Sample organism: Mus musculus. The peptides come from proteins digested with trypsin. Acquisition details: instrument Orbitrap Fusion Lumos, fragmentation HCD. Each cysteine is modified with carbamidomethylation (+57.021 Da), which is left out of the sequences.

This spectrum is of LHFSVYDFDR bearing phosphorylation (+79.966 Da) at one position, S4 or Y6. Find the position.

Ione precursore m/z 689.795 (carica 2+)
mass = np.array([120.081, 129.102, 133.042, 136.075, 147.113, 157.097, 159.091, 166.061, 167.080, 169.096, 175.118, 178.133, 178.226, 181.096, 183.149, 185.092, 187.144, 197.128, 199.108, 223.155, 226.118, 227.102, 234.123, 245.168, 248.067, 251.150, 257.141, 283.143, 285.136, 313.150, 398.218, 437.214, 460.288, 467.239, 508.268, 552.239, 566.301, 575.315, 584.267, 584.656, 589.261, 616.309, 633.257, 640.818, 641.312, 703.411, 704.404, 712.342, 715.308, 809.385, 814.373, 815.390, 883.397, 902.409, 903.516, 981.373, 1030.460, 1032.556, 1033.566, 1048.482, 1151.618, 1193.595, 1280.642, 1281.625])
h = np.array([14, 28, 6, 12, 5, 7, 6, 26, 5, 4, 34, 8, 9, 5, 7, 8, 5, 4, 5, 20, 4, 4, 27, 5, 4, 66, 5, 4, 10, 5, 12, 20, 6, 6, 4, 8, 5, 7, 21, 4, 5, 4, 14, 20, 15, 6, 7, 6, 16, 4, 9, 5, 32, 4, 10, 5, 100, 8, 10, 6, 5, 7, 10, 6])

Judged by y5 at 715.308 and y6 at 814.373, the fit is to S4 and not to Y6. The modified residue is S4: LHFS(+79.97)VYDFDR.

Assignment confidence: 0.99
Peak identities:
- 120.081: immonium F
- 136.075: immonium Y
- 175.118: y1
- 223.155: a2
- 251.150: b2
- 257.141: HF-CO internal
- 285.136: HF internal
- 398.218: b3
- 437.214: y3
- 467.239: b4-H3PO4
- 552.239: y4
- 566.301: b5-H3PO4
- 584.267: y9-H3PO4(2+)
- 633.257: y9(2+)
- 715.308: y5
- 814.373: y6
- 883.397: y7-H3PO4
- 981.373: y7
- 1030.460: y8-H3PO4